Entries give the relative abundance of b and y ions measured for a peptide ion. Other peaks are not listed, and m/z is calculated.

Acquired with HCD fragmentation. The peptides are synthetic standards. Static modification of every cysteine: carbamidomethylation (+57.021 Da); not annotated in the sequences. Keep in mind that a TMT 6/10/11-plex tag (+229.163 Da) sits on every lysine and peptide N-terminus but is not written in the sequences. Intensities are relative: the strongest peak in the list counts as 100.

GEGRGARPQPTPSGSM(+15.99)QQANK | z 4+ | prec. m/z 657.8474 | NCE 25
345.211 : 4 [y4++]
376.276 : 12 [y1+]
409.240 : 7 [y5++]
416.234 : 4 [b2+]
482.758 : 2 [y6++]
490.319 : 41 [y2+]
561.356 : 54 [y3+]
604.639 : 13 [b16+++]
646.827 : 5 [y10++]
647.325 : 38 [b17+++]
648.337 : 1 [y16+++]
689.414 : 16 [y4+]
690.011 : 100 [b18+++]
713.690 : 59 [b19+++]
738.385 : 5 [y19+++]
751.705 : 15 [b20+++]
817.473 : 6 [y5+]
832.937 : 6 [b15++]
906.455 : 18 [b16++]
970.484 : 9 [b17++]
972.002 : 3 [y16++]
1034.513 : 2 [b18++]

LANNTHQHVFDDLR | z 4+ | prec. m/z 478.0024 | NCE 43
175.119 : 30 [y1+]
288.203 : 100 [y2+]
343.254 : 31 [b1+]
403.230 : 16 [y3+]
414.291 : 23 [b2+]
440.746 : 8 [b6++]
504.775 : 9 [b7++]
518.257 : 10 [y4+]
528.334 : 22 [b3+]
573.304 : 2 [b8++]
642.377 : 16 [b4+]
665.325 : 25 [y5+]
743.425 : 16 [b5+]
764.394 : 6 [y6+]
880.484 : 6 [b6+]
901.453 : 4 [y7+]
1008.542 : 2 [b7+]

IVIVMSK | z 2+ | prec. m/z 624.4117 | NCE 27
343.254 : 100 [b1+]
376.276 : 15 [y1+]
442.323 : 65 [b2+]
463.308 : 28 [y2+]
555.407 : 49 [b3+]
594.348 : 44 [y3+]
654.475 : 35 [b4+]
693.417 : 43 [y4+]
785.516 : 11 [b5+]
806.501 : 30 [y5+]
872.548 : 4 [b6+]
905.569 : 39 [y6+]